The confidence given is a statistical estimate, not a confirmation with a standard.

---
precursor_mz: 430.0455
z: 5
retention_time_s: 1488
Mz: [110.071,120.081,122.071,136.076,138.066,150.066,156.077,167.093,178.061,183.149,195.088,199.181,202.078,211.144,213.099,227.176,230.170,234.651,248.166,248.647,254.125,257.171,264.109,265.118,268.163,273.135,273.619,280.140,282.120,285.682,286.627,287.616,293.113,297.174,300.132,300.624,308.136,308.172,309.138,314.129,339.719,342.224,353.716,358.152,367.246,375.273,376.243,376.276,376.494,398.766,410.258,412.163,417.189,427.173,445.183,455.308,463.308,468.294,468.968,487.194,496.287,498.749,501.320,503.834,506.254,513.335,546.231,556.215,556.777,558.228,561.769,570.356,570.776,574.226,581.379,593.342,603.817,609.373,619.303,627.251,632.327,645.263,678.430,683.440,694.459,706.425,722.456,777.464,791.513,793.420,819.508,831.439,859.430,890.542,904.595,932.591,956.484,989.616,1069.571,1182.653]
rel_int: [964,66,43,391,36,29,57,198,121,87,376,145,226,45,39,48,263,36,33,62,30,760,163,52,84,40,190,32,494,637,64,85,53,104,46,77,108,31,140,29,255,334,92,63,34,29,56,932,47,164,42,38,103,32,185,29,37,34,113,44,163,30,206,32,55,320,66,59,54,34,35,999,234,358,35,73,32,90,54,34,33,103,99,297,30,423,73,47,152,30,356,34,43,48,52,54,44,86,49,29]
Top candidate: SGHYEAPIREPLIIGHK(tmt)
Chance of being right: 0.99
Lower-ranked matches: none
Modifications: a TMT 6/10/11-plex tag on K17
Chemical formula: C95[13C]4H157N26[15N]O26
Precursor mass error: +0.6 ppm
Share of listed intensity explained: 73%
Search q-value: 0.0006
Observed mass: 2145.191 Da
Stretches of unproven order: S1-H3, I8-R9
Annotation: imm H (110.071), imm Y (136.076), GH-CO internal (167.093), PI-CO internal (183.149), GH internal (195.088), LI-CO internal (199.181), PI internal (211.144), LI internal (227.176), tag ion (230.170), a3+ (254.125), y2++ (257.171), b3-H2O+ (264.109), YE-CO internal (265.118), b3+ (282.120), y3++ (285.682), b5++ (287.616), YE internal (293.113), IGH internal (308.172), b6-H2O++ (314.129), y4++ (342.224), GHY internal (358.152), PIR internal (367.246), y1+ (376.276), y5++ (398.766), a4+ (417.189), b4-H2O+ (427.173), b4+ (445.183), y6++ (455.308), y10+++ (468.968), GHYE internal (487.194), PIRE internal (496.287), y11+++ (501.320), y7++ (503.834), b9++ (506.254), y2+ (513.335), a5+ (546.231), b5-H2O+ (556.215), b10-H2O++ (561.769), y3+ (570.356), b10++ (570.776), b5+ (574.226), PIREP internal (593.342), b11++ (619.303), b6-H2O+ (627.251), b6+ (645.263), y4+ (683.440), PIREPL internal (706.425)

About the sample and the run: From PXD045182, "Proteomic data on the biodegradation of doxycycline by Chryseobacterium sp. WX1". The sample under study is from Chryseobacterium sp. P567. Sample conditions: strain: WX1; material: cells; time: 24 h; medium: doxycycline degradation medium. Peptides were generated by digestion with trypsin. The instrument was Orbitrap Exploris 480, and the fragmentation method was HCD.